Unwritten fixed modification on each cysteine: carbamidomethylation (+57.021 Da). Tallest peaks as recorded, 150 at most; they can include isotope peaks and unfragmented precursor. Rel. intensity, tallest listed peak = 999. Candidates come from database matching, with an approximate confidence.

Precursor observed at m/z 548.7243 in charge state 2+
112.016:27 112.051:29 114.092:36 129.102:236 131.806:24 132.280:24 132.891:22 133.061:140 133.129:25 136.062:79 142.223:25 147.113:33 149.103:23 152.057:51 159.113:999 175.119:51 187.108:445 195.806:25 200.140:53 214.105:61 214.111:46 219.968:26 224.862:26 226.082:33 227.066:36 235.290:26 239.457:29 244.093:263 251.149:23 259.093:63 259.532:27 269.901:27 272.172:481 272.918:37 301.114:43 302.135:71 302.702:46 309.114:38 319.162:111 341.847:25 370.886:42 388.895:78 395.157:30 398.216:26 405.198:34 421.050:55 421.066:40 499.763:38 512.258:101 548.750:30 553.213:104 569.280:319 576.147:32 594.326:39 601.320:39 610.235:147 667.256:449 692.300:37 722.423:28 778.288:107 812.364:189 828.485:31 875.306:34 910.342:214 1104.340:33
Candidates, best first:
#1 SVDQGGGGS[+79.9663]PR (prob. 99%)
Mods: phosphorylation on S9
Matched intensity: 65%
Bonds covered: 7 of 10
Protein match: Ubiquitin carboxyl-terminal hydrolase 24 (USP24, Q9UPU5)
Location: 1935-1945
Protein's organism: Homo sapiens
Precursor neutral mass: 1095.434 Da
Peak identities:
159.11 → a2
272.17 → y2
667.26 → y7
187.11 → b2
569.28 → y7-H3PO4
244.09 → internal-DQ
910.34 → y9
812.36 → y9-H3PO4
610.24 → y6
778.29 → y8-NH3
553.21 → y5
512.26 → y6-H3PO4
302.14 → b3
175.12 → y1
301.11 → internal-DQG
398.22 → y4-H3PO4

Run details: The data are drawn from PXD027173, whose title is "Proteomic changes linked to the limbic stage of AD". This one is from Homo sapiens. enzyme=trypsin. Spectra were acquired by HCD fragmentation; the instrument was Q Exactive HF.